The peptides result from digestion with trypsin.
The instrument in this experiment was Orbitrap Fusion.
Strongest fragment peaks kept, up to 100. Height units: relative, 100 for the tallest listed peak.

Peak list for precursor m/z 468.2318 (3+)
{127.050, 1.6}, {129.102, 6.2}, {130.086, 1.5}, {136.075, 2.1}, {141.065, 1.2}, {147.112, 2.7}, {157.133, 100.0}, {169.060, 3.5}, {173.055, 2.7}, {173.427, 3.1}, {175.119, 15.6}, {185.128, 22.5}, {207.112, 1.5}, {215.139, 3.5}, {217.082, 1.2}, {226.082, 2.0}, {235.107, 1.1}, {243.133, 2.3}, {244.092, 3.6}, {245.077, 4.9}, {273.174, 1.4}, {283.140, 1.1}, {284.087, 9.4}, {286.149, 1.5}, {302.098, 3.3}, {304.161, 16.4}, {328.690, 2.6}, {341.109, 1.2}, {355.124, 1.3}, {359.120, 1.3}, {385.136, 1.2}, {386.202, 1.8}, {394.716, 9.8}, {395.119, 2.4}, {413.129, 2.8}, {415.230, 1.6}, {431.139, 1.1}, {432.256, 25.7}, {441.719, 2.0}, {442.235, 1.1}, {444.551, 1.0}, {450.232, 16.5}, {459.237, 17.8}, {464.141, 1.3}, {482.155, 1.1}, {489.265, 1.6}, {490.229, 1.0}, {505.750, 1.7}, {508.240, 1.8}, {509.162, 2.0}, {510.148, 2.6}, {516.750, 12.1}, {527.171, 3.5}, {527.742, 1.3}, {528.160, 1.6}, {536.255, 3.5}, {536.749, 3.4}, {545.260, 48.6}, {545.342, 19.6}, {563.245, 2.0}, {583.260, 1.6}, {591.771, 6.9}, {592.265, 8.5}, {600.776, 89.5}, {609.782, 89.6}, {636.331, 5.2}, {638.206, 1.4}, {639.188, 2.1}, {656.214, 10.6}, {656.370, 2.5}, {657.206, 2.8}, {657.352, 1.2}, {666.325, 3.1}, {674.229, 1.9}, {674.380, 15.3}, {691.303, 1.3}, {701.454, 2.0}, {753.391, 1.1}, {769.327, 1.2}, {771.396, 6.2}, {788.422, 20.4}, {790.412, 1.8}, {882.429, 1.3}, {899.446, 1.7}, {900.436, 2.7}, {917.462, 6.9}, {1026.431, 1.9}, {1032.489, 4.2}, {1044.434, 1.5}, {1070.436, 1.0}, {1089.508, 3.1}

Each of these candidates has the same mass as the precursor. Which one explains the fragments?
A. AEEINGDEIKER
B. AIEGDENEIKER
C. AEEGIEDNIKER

Answer: B (AIEGDENEIKER). In terms of matched b and y ions, the counts are 7 for A, 17 for B and 6 for C.

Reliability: very high
Fragment matches: {"157.13": "a2", "609.78": "y10++", "600.78": "y10-H2O++", "545.26": "y9++", "432.26": "y3", "185.13": "b2", "788.42": "y6", "545.34": "y4", "459.24": "y7++", "450.23": "y7-H2O++", "304.16": "y2", "175.12": "y1", "674.38": "y5", "516.75": "y8++", "394.72": "y6++", "284.09": "EGD-H2O internal", "917.46": "y7", "771.40": "y6-NH3", "245.08": "DE internal", "1032.49": "y8", "244.09": "EN internal", "536.26": "y9-H2O++", "215.14": "IE-CO internal", "536.75": "y9-NH3++", "302.10": "EGD internal", "1089.51": "y9", "666.33": "y11++", "900.44": "y7-NH3", "173.06": "GD internal", "328.69": "y5-H2O++", "656.37": "y5-H2O", "243.13": "IE internal", "226.08": "EN-H2O internal", "386.20": "y6-NH3++", "508.24": "y8-NH3++", "415.23": "y3-NH3", "286.15": "y2-H2O", "273.17": "y4++", "359.12": "DEN internal", "341.11": "DEN-H2O internal", "217.08": "DE-CO internal", "657.35": "y5-NH3", "431.14": "EGDE internal", "444.55": "y11+++"}